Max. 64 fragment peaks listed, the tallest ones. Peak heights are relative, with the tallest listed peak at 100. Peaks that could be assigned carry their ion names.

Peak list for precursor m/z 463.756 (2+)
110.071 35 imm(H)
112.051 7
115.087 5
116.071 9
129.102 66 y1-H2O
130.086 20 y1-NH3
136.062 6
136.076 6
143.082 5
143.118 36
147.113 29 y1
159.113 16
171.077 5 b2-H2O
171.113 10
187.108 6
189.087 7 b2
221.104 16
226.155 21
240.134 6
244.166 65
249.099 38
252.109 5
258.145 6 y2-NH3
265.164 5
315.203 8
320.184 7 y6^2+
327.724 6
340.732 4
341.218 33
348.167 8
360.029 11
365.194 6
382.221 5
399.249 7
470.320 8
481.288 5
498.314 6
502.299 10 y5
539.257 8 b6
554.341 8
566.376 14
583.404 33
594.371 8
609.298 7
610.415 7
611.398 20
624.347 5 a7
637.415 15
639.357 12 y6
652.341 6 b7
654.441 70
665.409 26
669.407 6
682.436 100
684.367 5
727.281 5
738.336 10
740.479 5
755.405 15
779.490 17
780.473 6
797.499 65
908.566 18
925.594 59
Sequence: STVHGGIQK (90%)
Modified residues: none; Theoretical neutral mass: 925.4981 Da; Share of listed intensity explained: 20%; Bond coverage: 6 of 8; Protein: RNA-binding protein 27 (RBM27, Q9P2N5); Organism: Homo sapiens; Precursor neutral mass: 925.497 Da

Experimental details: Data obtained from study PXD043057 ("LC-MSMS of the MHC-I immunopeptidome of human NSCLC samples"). Sample from Homo sapiens. Sample details: material: lung tumor tissue; clinical group: non-small cell lung carcinoma; extract: MHC class I immunoprecipitation (W6/32), eluted peptides. No digest: the peptides were measured without adding a protease. The mass spectrometer was orbitrap.